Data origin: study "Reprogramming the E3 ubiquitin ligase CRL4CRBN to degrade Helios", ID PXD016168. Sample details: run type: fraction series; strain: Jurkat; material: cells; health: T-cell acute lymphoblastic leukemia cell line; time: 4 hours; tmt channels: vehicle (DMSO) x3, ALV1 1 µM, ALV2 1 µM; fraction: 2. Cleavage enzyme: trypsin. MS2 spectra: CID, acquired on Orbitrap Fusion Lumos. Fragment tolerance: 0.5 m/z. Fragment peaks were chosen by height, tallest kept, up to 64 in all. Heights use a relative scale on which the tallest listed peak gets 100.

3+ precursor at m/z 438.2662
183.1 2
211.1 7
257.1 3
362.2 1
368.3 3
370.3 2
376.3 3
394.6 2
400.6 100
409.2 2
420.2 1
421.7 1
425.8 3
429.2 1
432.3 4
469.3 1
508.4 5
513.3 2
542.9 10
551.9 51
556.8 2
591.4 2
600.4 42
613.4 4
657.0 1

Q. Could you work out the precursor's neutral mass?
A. Take the m/z, subtract 1.00728, multiply what remains by 3, and you get 1311.777 Da.

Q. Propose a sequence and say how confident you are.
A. LPSFELLHK(+229.16)
Posterior probability: 0.99
Alternative assignments: none found

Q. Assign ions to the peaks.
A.
b7²⁺ or y8³⁺	400.6
y7²⁺	551.9
y8²⁺	600.4
y7-H2O²⁺	542.9
b2	211.1
y6²⁺	508.4
parent-H2O³⁺	432.3
y2²⁺	257.1
y7³⁺	368.3
y5-H2O²⁺	425.8
y1	376.3
a2	183.1
y2	513.3

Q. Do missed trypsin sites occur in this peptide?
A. None were missed.